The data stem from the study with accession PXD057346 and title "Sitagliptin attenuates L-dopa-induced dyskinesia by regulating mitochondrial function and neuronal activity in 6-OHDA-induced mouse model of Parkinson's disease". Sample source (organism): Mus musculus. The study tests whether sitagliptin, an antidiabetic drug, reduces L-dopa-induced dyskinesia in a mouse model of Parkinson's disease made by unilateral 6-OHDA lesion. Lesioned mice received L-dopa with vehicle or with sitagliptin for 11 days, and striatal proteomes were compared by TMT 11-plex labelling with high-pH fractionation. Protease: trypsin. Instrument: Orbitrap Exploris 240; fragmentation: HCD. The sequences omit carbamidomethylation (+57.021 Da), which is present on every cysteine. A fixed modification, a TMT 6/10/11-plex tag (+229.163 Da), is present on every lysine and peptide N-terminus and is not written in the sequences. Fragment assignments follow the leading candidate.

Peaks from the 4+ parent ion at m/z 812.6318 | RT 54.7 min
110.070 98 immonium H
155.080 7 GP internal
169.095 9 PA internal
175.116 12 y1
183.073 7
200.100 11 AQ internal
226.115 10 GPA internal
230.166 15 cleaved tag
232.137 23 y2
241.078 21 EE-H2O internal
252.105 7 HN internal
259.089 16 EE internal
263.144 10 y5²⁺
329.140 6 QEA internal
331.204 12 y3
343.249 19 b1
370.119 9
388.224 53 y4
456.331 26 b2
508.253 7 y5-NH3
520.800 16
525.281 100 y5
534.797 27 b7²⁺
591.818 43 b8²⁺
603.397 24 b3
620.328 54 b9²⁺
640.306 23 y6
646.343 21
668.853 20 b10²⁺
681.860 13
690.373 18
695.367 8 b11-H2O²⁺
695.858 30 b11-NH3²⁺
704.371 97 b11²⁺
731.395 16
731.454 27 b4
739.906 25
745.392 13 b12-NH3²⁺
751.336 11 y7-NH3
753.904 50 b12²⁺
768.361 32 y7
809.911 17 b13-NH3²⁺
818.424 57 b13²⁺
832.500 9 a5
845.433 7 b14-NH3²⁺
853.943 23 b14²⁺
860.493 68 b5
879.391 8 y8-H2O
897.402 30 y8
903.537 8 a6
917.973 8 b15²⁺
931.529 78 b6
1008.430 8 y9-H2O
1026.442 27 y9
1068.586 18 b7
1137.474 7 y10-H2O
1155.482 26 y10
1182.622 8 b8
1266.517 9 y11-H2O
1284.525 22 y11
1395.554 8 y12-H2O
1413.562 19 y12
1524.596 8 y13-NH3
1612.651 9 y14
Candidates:
- LLFQEAHNGPAVEAQEEEEEQDHGVGR (0.99)
Modifications: only the fixed ones
Precursor error: -12.3 ppm
Bond coverage: 26 of 26
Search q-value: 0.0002
Protein's organism: Mus musculus
Measured neutral mass: 3246.498 Da
Order taken from the database: none